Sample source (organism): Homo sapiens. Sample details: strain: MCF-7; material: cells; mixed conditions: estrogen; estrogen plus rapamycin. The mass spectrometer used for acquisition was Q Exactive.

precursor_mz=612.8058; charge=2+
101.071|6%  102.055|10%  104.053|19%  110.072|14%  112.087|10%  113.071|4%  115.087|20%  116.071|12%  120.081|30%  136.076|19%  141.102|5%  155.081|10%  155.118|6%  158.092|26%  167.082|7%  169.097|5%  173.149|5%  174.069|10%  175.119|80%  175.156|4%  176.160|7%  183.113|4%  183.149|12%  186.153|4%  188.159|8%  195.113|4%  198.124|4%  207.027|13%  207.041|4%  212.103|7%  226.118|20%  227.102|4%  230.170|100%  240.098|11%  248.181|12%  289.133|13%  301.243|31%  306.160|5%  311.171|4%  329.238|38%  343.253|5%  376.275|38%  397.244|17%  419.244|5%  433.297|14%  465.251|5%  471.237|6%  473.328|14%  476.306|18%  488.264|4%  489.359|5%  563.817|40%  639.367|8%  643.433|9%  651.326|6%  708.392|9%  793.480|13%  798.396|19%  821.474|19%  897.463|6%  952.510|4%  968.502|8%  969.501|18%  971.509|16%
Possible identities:
* [TMT6plex]-VFYS[Phospho]LMR, near certain, 99%
Modified residues: a TMT 6/10/11-plex tag on the N-terminus and phosphorylation on S4; Theoretical neutral mass: 1223.5977 Da; Matched intensity: 55%; Source protein: Epoxide hydrolase 1 (EPHX1, P07099); Residues: 289-295; Species: Homo sapiens
Explained peaks: 104.053 is imm M; 112.087 is imm R-NH3; 120.081 is imm F; 136.076 is imm Y; 158.092 is y1-NH3; 175.119 is y1; 230.170 is cleaved tag; 289.133 is y2-NH3; 301.243 is a1; 306.160 is y2; 329.238 is b1; 419.244 is y3; 476.306 is b2; 488.264 is y4-H3PO4; 563.817 is prec-H3PO4 2+; 639.367 is b3; 651.326 is y5-H3PO4; 708.392 is b4-H3PO4; 798.396 is y6-H3PO4; 821.474 is b5-H3PO4; 952.510 is b6-H3PO4